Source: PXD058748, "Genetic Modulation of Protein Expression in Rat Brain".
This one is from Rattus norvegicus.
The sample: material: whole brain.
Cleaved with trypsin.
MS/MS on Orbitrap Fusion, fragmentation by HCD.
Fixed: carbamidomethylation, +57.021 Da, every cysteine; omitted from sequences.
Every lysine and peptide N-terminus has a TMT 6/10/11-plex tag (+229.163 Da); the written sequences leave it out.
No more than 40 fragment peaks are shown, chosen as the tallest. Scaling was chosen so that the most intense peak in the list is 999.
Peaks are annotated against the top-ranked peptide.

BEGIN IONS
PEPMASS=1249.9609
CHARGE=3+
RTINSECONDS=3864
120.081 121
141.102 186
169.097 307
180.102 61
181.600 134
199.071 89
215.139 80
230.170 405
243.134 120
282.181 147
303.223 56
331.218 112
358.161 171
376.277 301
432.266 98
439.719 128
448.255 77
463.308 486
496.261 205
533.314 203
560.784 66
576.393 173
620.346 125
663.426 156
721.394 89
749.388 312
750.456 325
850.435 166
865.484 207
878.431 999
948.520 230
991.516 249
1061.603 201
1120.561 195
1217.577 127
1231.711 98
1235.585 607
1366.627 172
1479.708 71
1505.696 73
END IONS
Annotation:
- 120.081: F immonium
- 141.102: int PA-28
- 169.097: int PA
- 215.139: int EL-28
- 230.170: tag ion
- 243.134: int EL
- 282.181: int PAI
- 303.223: a1
- 331.218: b1
- 358.161: int LED
- 376.277: y1
- 432.266: b2
- 463.308: y2
- 533.314: b3
- 576.393: y3
- 620.346: b4
- 663.426: y4
- 721.394: a5
- 749.388: b5
- 750.456: y5
- 850.435: a6
- 865.484: y6
- 878.431: b6
- 948.520: y7-64
- 991.516: b7
- 1061.603: y8-64
- 1120.561: b8
- 1217.577: b9-18
- 1231.711: y10-64
- 1235.585: b9
- 1366.627: b10
- 1479.708: b11
Proposed peptides:
1. TTTSEELEDMLESGNPAIFASGIIM[Oxidation]DSSISK	very high, 99%
PTMs: oxidation on M25
Elemental formula: C154[13C]8H265N35[15N]2O59S2
Mass error: +2.3 ppm
Protein match: Syntaxin-1A (Stx1a, P32851)
Organism: Rattus norvegicus
Observed mass: 3746.861 Da